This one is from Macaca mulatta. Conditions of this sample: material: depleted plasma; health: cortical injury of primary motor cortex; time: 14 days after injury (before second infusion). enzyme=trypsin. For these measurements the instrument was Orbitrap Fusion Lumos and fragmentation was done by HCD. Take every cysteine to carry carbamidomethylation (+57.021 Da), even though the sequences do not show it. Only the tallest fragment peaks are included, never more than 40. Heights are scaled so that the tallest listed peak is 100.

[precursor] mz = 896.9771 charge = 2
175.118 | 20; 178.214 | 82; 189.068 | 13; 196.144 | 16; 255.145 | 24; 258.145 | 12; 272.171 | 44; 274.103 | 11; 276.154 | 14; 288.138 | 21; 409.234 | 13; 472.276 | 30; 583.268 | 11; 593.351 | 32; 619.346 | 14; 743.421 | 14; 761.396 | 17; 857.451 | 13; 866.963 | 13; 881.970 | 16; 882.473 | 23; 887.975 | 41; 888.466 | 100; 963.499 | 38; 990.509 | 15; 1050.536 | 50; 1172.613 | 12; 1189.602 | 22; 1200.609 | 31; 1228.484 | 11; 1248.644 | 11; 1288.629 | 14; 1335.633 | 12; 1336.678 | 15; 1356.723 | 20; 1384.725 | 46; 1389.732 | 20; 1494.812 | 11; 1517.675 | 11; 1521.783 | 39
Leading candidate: MGVVSLRSPSGEALHPR [high]
PTMs: none | Chemical formula: C76H129N25O23S | Theoretical neutral mass: 1791.9414 Da | Share of listed intensity explained: 64% | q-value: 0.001
Peak labels:
- precursor-NH3++, 888.466
- y10, 1050.536
- b14, 1384.725
- y2, 272.171
- precursor-H2O++, 887.975
- b15, 1521.783
- y9, 963.499
- y5, 593.351
- b12, 1200.609
- y2-NH3, 255.145
- y11-NH3, 1189.602
- b3, 288.138
- a14, 1356.723
- y1, 175.118
- y13-NH3, 1389.732
- b15++, 761.396
- b7, 743.421
- y3, 409.234
- b2, 189.068
- a12, 1172.613
- int SGE, 274.103